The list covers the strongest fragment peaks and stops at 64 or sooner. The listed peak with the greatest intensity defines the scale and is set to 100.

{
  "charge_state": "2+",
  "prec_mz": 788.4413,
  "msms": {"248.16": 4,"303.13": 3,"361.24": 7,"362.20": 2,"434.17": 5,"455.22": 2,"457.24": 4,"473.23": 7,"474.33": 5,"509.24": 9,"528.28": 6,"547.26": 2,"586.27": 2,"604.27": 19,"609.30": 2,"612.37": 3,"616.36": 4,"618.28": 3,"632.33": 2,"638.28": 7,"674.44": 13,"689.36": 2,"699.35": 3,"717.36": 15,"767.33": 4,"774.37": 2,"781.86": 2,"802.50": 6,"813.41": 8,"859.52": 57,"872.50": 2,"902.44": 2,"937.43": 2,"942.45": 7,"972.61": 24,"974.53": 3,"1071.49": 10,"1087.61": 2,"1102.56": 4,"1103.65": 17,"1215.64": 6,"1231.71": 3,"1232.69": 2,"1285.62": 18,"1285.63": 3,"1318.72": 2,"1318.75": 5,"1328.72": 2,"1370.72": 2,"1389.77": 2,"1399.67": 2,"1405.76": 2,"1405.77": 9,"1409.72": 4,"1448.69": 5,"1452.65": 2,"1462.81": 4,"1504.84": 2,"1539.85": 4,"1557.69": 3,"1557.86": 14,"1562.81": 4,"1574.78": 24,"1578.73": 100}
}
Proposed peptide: AVSSQMIGQK(+72.02)LITK [75%]
Observed mass: 1574.868 Da
Annotation: 859.52 -> y7, 972.61 -> y8, 604.27 -> b6, 1103.65 -> y9, 717.36 -> b7, 674.44 -> y5, 1405.77 -> y12, 361.24 -> y3, 473.23 -> b5, 1215.64 -> b11, 802.50 -> y6, 474.33 -> y4, 1318.75 -> y11, 434.17 -> SSQM internal, 616.36 -> y10(2+), 1102.56 -> b10, 248.16 -> y2, 1231.71 -> y10, 699.35 -> b7-H2O, 303.13 -> SSQ internal, 1328.72 -> b12, 455.22 -> b5-H2O, 586.27 -> b6-H2O, 1504.84 -> y13, 689.36 -> a7, 902.44 -> b9

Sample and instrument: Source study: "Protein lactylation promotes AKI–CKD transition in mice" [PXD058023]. This one is from Mus musculus. Conditions of this sample: material: kidney. For digestion, trypsin was used. The peptides were measured on timsTOF Pro. Fragment peaks have been charge-reduced to 1+ wherever their charge could be determined.